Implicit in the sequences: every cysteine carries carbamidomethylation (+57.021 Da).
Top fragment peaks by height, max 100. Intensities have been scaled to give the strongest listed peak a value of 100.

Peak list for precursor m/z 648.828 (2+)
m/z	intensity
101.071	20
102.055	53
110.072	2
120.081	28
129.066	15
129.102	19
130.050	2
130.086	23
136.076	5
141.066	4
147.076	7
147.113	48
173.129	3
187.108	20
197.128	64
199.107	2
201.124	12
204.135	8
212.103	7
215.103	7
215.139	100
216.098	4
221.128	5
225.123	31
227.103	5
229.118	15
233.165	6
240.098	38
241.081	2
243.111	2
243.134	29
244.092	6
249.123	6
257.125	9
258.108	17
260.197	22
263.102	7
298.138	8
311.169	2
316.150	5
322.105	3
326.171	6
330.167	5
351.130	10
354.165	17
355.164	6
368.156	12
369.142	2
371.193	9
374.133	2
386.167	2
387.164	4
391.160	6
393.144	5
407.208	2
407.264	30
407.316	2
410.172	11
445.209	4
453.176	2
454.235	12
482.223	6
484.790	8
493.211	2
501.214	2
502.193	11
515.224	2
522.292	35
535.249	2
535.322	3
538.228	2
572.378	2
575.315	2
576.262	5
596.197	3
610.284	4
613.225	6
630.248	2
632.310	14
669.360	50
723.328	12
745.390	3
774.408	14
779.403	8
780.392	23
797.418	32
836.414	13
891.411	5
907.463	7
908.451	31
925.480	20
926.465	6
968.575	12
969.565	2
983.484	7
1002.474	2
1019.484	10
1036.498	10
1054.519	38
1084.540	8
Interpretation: ELEQQFDFLK 0.99
Calculated monoisotopic mass: 1295.6398 Da; Source protein: Dr1-associated corepressor (DRAP1, Q14919); Organism: Homo sapiens; Precursor neutral mass: 1295.641 Da; Order not fixed by the main ion series: E1-L2
Peak assignments: a2 at 215.139 | a1 at 102.055 | y5 at 669.360 | y1 at 147.113 | int EQ-H2O at 240.098 | y8 at 1054.519 | y4 at 522.292 | y6 at 797.418 | b2-H2O at 225.123 | y7-NH3 at 908.451 | y3 at 407.264 | b2 at 243.134 | imm. F at 120.081 | y6-NH3 at 780.392 | y1-NH3 at 130.086 | y2 at 260.197 | imm. Q at 101.071 | y7 at 925.480 | y1-H2O at 129.102 | int EQ at 258.108 | b3-H2O at 354.165 | int EQQ-H2O at 368.156 | y7-H2O^2+ at 454.235 | int FDF at 410.172 | int LEQ at 371.193 | int QQ at 257.125 | y6-H2O at 779.403 | y7-H2O at 907.463 | int FD at 263.102 | int QFD at 391.160 | b4-H2O at 482.223 | b5-H2O at 610.284 | int QFDF at 538.228 | int EQQ at 386.167
Another precursor seems to contribute: DVTFLFNEEGK, 2+, precursor 649.82. Ions: y2 at 204.135 | b2 at 215.103 | b3 at 316.150 | y5 at 576.262 | y6 at 723.328 | y7 at 836.414 | y8 at 983.484

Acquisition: Sample source (organism): Homo sapiens. Experimental condition: run type: fraction series; strain: Hep3B; material: cells; health: hepatocellular carcinoma; method: Q Exactive, data-dependent LC-MS/MS; fraction: fraction 4. The peptide ions were fragmented by HCD.